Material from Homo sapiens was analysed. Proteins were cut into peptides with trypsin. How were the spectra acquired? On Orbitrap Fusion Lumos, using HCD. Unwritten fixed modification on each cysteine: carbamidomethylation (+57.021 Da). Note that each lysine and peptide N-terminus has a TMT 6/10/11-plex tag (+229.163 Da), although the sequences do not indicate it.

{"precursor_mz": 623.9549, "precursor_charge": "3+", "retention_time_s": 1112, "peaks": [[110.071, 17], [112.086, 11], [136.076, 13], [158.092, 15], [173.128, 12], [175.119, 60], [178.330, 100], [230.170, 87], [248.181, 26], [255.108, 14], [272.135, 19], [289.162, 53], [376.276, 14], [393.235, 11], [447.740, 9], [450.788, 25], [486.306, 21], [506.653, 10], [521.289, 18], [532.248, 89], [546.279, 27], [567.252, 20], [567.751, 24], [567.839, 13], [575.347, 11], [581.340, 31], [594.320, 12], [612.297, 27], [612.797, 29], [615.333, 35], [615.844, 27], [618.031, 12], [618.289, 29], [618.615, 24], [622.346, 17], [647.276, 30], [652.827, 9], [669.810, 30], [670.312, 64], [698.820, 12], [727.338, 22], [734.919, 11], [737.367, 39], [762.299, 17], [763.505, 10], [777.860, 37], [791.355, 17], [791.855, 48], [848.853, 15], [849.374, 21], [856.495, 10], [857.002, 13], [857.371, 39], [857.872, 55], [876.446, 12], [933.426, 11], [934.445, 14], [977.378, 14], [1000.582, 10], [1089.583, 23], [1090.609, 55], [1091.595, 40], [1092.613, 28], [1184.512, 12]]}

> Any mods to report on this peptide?
No, nothing to report.

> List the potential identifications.
YGATDRSQDDGGENR
Probability correct: 0.99

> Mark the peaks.
imm R-NH3 (112.09); imm Y (136.08); y1-NH3 (158.09); y1 (175.12); cleaved tag (230.17); y2-NH3 (272.14); y2 (289.16); b1 (393.24); b3 (521.29); y5 (532.25); y10 2+ (567.25); y10 2+ isotope (567.75); b9 2+ (612.30); b9 2+ isotope (612.80); precursor-NH3 3+ (618.29); b4 (622.35); y6 (647.28); b10 2+ (669.81); b5 (737.37); y7 (762.30); b13 2+ (791.36); b6-NH3 (876.45); y9 (977.38)